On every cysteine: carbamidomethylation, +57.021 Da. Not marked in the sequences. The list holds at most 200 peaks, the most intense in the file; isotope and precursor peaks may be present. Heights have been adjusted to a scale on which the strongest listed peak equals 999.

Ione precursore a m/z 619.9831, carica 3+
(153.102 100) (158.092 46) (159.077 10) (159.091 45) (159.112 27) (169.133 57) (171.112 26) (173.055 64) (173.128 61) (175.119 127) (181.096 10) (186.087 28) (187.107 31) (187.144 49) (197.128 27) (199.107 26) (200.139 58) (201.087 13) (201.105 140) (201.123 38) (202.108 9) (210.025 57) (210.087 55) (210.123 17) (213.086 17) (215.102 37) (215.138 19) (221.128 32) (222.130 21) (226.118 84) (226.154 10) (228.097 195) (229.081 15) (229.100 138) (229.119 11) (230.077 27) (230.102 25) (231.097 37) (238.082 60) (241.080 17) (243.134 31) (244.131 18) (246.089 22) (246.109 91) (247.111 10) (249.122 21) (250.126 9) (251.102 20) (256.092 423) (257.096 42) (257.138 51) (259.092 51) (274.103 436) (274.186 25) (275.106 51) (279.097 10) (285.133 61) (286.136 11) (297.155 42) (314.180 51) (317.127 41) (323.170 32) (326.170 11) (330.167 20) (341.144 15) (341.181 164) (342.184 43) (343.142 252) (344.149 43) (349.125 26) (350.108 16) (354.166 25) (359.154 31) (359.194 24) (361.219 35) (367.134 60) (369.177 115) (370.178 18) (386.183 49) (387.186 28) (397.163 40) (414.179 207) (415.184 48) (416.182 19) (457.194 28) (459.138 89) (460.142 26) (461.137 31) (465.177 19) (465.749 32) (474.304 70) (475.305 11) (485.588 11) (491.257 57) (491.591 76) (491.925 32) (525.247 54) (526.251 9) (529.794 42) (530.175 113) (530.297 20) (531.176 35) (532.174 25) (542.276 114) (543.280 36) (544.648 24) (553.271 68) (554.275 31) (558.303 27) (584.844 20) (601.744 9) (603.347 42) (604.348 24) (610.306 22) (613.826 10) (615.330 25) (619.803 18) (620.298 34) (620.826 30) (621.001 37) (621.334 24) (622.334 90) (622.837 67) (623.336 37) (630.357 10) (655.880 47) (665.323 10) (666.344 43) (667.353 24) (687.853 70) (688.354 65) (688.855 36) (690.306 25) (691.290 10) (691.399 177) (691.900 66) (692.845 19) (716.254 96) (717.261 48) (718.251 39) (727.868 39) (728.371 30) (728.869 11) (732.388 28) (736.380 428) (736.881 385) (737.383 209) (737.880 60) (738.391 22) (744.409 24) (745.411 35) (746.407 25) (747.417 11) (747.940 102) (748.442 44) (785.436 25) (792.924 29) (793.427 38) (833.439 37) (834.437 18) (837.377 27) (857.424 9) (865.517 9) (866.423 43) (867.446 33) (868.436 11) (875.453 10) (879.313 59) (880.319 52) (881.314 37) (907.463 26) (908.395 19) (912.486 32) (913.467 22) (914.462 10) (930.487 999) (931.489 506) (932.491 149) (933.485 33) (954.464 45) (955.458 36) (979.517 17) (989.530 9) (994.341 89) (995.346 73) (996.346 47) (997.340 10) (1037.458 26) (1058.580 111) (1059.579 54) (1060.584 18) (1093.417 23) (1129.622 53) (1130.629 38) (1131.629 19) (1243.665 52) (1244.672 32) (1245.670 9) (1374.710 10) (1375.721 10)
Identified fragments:
158.092	y1-NH3
159.077	int(GT)
159.112	int(SV-CO)
171.112	int(PT-CO)
173.055	b2
173.128	int(IS-CO)
175.119	y1
181.096	int(PT-H2O)
186.087	int(NA)
187.107	int(SV)
187.144	int(TI-CO)
197.128	int(TI-H2O)
199.107	int(PT)
200.139	int(AK)
201.105	int(PM-CO)
201.123	int(IS)
202.108	int(PM-CO) 13C
213.086	int(TE-H2O)
215.138	int(TI)
226.154	int(KP)
229.100	int(PM)
230.102	int(PM) 13C
231.097	int(TE)
241.080	int(EE-H2O)
243.134	int(EI)
246.089	int(MN)
246.109	a3
247.111	a3 13C
256.092	b3-H2O
257.096	b3-H2O 13C
259.092	int(EE)
274.103	b3
274.186	y2
275.106	b3 13C
314.180	int(NAK)
317.127	int(MNA)
330.167	int(EIS)
342.184	int(IPM)
343.142	int(PMN)
344.149	int(PMN) 13C
361.219	y3
369.177	b4-H2O
370.178	b4-H2O 13C
414.179	int(PMNA)
415.184	int(PMNA) 13C
457.194	int(PTEE)
465.749	y8 2+
474.304	y4
475.305	y4 13C
529.794	y9 2+
530.297	y9 2+ 13C
542.276	int(PMNAK)
543.280	int(PMNAK) 13C
603.347	y5
604.348	y5 13C
613.826	y11-NH3 2+
622.334	y11 2+
622.837	y11 2+ 13C
623.336	y11 2+ 13C2
687.853	y12 2+
688.354	y12 2+ 13C
688.855	y12 2+ 13C2
727.868	y13-NH3 2+
728.371	y13-NH3 2+ 13C
728.869	y13-NH3 2+ 13C2
732.388	y6
736.380	y13 2+
736.881	y13 2+ 13C
737.383	y13 2+ 13C2
737.880	y13 2+ 13C3
792.924	y14 2+
793.427	y14 2+ 13C
833.439	y7
834.437	y7 13C
912.486	y8-H2O
913.467	y8-NH3
914.462	y8-NH3 13C
930.487	y8
931.489	y8 13C
932.491	y8 13C2
1058.580	y9
1059.579	y9 13C
1060.584	y9 13C2
1129.622	y10
1130.629	y10 13C
1131.629	y10 13C2
1243.665	y11
1244.672	y11 13C
1245.670	y11 13C2
1374.710	y12
1375.721	y12 13C
Putative peptide: DGTIPMNAKPTEEISVR
Match confidence: 99%
Close rivals: none close
PTMs: none
Formula: C78H132N22O28S
Calculated mass: 1856.9302 Da
Precursor mass error: -1.5 ppm
Share of listed intensity explained: 64%
Backbone bonds with an ion: 15 of 16
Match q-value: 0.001
Protein: Cobaltochelatase subunit CobS (SPO2853, Q5LPJ5)
Position in protein: 3-19
Species: Ruegeria pomeroyi
Specificity: one end was not made by the enzyme
Residues whose order the peaks leave open: D1-G2

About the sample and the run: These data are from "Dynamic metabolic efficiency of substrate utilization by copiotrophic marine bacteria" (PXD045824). The study covers Alteromonas macleodii and Ruegeria pomeroyi DSS-3. Conditions of this sample: strain: DSS-3; material: cells; medium: acetate. Protease: trypsin. Mass spectrometer: Orbitrap Fusion.